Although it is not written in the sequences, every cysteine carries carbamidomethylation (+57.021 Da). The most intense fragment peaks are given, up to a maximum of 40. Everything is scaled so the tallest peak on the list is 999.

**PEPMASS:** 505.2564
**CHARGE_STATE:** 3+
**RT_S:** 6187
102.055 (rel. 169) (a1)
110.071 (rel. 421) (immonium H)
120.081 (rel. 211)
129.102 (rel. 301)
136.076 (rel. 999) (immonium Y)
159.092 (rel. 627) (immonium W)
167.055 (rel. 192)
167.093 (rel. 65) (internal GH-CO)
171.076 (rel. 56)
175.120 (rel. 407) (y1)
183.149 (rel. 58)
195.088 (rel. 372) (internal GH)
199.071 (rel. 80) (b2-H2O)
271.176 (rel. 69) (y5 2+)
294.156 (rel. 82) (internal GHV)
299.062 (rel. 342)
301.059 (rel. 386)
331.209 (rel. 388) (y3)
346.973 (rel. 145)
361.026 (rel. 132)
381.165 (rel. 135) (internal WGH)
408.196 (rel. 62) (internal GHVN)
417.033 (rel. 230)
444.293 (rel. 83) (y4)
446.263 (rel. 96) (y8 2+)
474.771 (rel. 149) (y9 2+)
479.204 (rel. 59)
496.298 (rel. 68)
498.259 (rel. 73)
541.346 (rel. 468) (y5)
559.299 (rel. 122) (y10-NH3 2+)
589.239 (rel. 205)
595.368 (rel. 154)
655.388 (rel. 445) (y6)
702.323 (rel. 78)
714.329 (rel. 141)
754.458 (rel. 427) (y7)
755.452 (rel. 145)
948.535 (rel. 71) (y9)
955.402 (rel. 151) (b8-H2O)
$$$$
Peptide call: ESYWGHVNPIGVR, 0.99
Formula: C69H100N20O19
Theoretical neutral mass: 1512.7474 Da
Error: +0.0 ppm
Cleavages seen: 8 of 12
Neutral mass: 1512.747 Da

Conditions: Digest: trypsin. The measurements were made on Q Exactive.